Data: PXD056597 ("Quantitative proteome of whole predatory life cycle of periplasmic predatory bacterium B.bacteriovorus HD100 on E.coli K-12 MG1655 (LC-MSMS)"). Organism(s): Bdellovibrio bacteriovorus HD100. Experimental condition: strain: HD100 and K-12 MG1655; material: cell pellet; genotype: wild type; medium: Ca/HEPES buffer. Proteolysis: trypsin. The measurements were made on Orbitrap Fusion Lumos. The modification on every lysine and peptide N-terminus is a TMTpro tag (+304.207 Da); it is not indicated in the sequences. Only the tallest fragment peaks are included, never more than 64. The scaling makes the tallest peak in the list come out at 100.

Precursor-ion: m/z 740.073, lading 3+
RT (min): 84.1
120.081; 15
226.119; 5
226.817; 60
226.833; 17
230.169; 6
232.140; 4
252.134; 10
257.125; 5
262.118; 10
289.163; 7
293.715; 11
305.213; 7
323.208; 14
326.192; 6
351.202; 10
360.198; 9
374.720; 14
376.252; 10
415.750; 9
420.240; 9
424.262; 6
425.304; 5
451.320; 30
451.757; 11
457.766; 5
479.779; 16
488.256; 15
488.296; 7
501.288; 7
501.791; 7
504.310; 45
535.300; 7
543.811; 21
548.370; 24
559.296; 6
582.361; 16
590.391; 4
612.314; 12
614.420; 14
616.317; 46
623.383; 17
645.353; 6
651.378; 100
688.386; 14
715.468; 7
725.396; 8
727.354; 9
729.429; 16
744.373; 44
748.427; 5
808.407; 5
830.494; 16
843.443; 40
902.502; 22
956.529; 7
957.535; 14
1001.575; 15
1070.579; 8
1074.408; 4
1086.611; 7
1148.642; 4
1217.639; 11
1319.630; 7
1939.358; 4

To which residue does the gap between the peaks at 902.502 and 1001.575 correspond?
A gap of 99.073 fits valine (V), residue mass 99.068.

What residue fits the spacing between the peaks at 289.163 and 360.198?
Gap: 71.035 | Match: alanine (A) | Residue mass: 71.037

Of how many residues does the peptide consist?
Residues: 20.

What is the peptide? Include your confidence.
AQFPPGVFNLVQGAGAAGGR (near certain)

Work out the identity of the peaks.
ion	m/z
imm. F	120.081
y2	232.140
int PPG	252.134
int QGA	257.125
int FN	262.118
y3	289.163
cleaved tag	305.213
int PPGV	351.202
y4	360.198
b1	376.252
y6	488.256
b2	504.310
y7	559.296
int PPGVFN	612.314
y8	616.317
a3	623.383
b3	651.378
y9-17	727.354
y9	744.373
b4	748.427
y10	843.443
b6	902.502
y11	956.529
b7	1001.575
y12	1070.579
b8	1148.642
y13	1217.639

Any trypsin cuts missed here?
Zero missed sites.

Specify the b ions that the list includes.
b1, b2, b3, b4, b6, b7 and b8.

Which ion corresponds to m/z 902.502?
m/z 902.502 is b6: the first 6 residues (AQFPPG), charge 1+.

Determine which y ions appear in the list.
y2, y3, y4, y6, y7, y8, y9, y10, y11, y12 and y13.